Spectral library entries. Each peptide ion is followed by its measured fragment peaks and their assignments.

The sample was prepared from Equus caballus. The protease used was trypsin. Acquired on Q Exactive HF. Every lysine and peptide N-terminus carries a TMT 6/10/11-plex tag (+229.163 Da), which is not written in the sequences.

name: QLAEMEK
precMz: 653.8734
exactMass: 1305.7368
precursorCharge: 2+
mz_values: [110.072,112.087,115.087,116.071,120.081,136.076,156.123,158.092,158.136,159.077,159.133,173.150,175.119,175.156,176.160,186.153,187.071,188.160,201.087,229.167,230.170,241.129,247.197,248.181,258.156,272.135,273.212,301.208,315.259,318.669,330.234,343.254,357.225,358.229,367.229,376.275,387.199,398.743,400.276,420.713,443.318,444.302,471.313,477.323,491.779,504.335,505.317,505.777,506.278,513.746,542.350,578.343,599.347,608.365,620.859,621.360,632.665,632.996,636.361,643.397,644.870,645.364,645.849,659.384,671.392,679.400,720.408,725.475,736.422,765.401,797.417,798.417,802.434,827.528,836.437,849.454,854.518,855.522,898.463,899.463,903.480,931.473,949.529,956.572,960.534,983.563,984.564,1010.547,1011.547,1077.581,1083.585,1084.584,1085.590,1128.619,1131.596,1134.607,1148.618,1149.620,1151.628,1180.642]
intensity_values: [6,3,3,2,5,2,3,4,3,2,2,9,17,4,9,5,2,9,2,5,100,3,4,6,14,4,4,5,8,4,14,13,3,36,11,30,4,3,3,6,4,11,15,6,4,5,10,5,5,6,12,5,2,4,6,62,3,3,10,2,3,4,3,3,13,3,5,5,6,8,5,8,7,2,14,2,3,5,3,6,3,7,14,2,5,3,4,2,3,4,5,8,11,3,3,2,17,23,21,4]
ion: [null,null,null,null,null,null,null,null,null,null,null,null,null,null,null,null,null,null,null,null,"cleaved tag",null,null,null,null,null,null,null,null,null,"a1",null,null,"b1",null,"y1",null,null,null,null,"a2",null,"b2",null,null,null,"y2",null,null,null,"b3",null,null,null,null,null,null,null,"y3","a4","parent-18^2","parent-17^2",null,null,"b4",null,null,null,null,"y4",null,null,"b5",null,"y5",null,null,null,null,null,"a6","b6","y6",null,null,null,null,null,null,null,null,null,null,null,null,null,null,null,null,null]
Posterior probability: 0.99

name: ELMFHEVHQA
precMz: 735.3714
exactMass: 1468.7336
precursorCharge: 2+
mz_values: [110.072,120.081,136.076,141.102,155.093,156.077,156.123,166.061,169.097,173.150,175.119,176.160,188.160,200.103,201.087,209.140,218.113,220.108,229.167,230.114,230.170,237.134,248.181,249.098,266.125,267.109,268.092,282.181,284.135,294.108,312.119,315.259,317.202,320.135,331.217,343.173,343.254,348.166,355.172,359.212,365.193,365.238,366.177,376.275,383.228,393.176,393.233,411.187,414.177,417.220,430.239,430.285,444.236,454.241,472.297,475.343,478.323,494.759,506.317,508.257,508.757,535.289,544.298,544.347,558.291,575.341,577.318,594.871,603.337,612.823,626.820,651.412,658.302,676.386,678.366,686.930,691.342,703.367,718.397,722.410,726.453,730.467,750.405,763.457,791.448,859.469,887.464,930.560,988.512,1016.506,1047.517,1087.583,1087.688,1115.576,1188.732,1248.607,1249.604,1311.784,1312.781,1314.797]
intensity_values: [100,5,3,5,8,2,2,3,13,4,8,3,3,11,13,4,6,2,2,5,46,8,16,7,13,3,2,6,2,2,9,9,3,11,5,2,20,2,18,13,3,2,4,13,2,3,4,2,2,8,4,2,22,2,10,2,5,5,18,2,33,2,3,10,5,4,3,5,24,3,4,3,2,4,4,3,2,24,4,5,2,8,40,4,2,6,17,2,6,25,3,3,14,9,3,3,3,3,5,3]
ion: ["immonium H","immonium F",null,null,null,null,null,null,null,null,null,null,null,"y2-18","y2-17","internal VH-28","y2",null,null,null,"cleaved tag","internal VH",null,"internal HE-18","internal HQ","internal HE",null,null,null,null,null,null,null,null,"a1",null,null,"internal HEV-18","y3","b1","internal VHQ",null,"internal HEV",null,null,null,null,null,"internal FHE",null,null,null,"b5^2","y4","b2",null,null,null,null,null,"b6^2",null,null,null,"b7^2","a3",null,null,"b3",null,"b8^2",null,null,null,null,null,null,null,null,"a4",null,null,"b4",null,null,"a5","b5",null,"a6","b6",null,"a7",null,"b7",null,null,null,null,null,null]
Posterior probability: 0.99

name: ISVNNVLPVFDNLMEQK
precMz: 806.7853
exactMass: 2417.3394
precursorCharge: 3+
mz_values: [110.072,115.087,120.081,133.086,136.076,169.134,176.160,185.128,197.128,200.139,211.009,211.144,226.119,227.102,228.134,229.093,230.077,230.170,244.093,248.181,258.109,263.102,269.171,304.689,313.243,315.259,329.239,343.161,343.254,344.197,347.234,361.232,376.276,377.146,379.224,396.750,400.276,428.758,430.286,459.223,461.272,487.307,489.360,489.782,490.229,501.360,504.334,505.315,528.246,529.355,532.327,537.338,546.324,556.241,562.340,565.830,573.267,574.835,608.372,610.372,615.366,624.368,633.377,643.397,647.860,658.354,665.382,675.424,686.350,693.376,694.379,714.473,721.456,729.445,756.439,757.440,764.417,785.914,792.498,828.515,842.937,856.509,877.502,907.457,921.534,941.597,952.568,969.593,978.557,988.435,991.545,1059.472,1106.571,1148.663,1165.713,1172.557,1236.615,1253.640,1432.738,1449.761]
intensity_values: [9,4,21,5,5,33,3,3,24,3,6,4,3,4,3,4,3,56,4,7,4,4,10,19,3,5,7,4,11,5,4,14,64,8,15,14,4,7,17,15,12,8,5,39,4,3,30,10,4,18,7,5,5,5,26,3,7,32,9,4,5,3,31,36,7,3,5,11,7,6,7,3,8,11,3,100,39,6,4,16,5,57,8,9,3,4,3,44,4,11,10,13,8,4,3,7,3,9,4,15]
ion: [null,null,"immonium F",null,null,"internal PV-28",null,null,"internal PV","internal NL-28",null,"internal LP",null,null,"internal NL","internal NN","internal DN","cleaved tag",null,null,"internal EQ","internal FD",null,null,null,"a1",null,"internal DNL","b1","internal PVF",null,null,"y1","internal FDN",null,null,null,null,"b2","internal PVFD",null,"y2-17",null,null,"internal FDNL","a3","y2",null,null,"b3",null,null,null,null,null,null,"internal PVFDN",null,null,null,"y3-18",null,"y3","b4",null,null,null,null,"internal PVFDNL",null,null,null,null,"a5",null,"b5","y4",null,null,"a6",null,"b6","y5",null,null,"a7","b7-17","b7",null,null,"y6",null,"y7",null,"b9",null,"y8-17","y8","y10-17","y10"]
Posterior probability: 0.99